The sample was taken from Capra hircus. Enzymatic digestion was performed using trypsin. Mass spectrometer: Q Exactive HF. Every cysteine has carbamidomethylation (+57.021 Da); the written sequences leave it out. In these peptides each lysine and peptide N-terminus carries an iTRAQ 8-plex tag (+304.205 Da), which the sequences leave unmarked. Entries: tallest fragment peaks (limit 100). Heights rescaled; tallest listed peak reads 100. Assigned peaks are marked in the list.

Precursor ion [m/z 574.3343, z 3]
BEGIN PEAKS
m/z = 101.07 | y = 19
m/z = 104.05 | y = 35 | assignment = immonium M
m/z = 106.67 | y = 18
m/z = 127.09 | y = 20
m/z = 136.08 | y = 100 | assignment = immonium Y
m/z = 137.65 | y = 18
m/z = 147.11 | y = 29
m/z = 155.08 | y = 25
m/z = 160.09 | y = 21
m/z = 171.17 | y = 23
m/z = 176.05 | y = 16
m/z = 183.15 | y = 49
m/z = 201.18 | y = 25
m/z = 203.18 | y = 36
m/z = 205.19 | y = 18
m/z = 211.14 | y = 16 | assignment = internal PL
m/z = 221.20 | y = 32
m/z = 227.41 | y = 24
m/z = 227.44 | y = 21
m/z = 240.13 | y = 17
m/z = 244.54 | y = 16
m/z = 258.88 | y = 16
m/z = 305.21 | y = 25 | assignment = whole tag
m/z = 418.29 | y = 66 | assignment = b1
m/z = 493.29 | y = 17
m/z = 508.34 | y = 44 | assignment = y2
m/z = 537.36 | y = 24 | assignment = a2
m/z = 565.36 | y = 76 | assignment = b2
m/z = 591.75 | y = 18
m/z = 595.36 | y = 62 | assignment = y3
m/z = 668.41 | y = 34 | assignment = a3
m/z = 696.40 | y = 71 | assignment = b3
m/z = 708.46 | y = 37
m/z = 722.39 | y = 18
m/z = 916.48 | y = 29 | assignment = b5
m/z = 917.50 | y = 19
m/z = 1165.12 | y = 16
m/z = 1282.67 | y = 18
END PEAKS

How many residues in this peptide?
10 residues.

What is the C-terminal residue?
That is lysine (K).

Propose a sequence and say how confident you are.
LFMYGPLSGK, probability 99%

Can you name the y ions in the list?
y2 and y3.

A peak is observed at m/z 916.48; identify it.
The peak at m/z 916.48 belongs to b5, i.e. the first 5 residues (LFMYG), charge 1+.

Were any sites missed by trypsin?
It has none.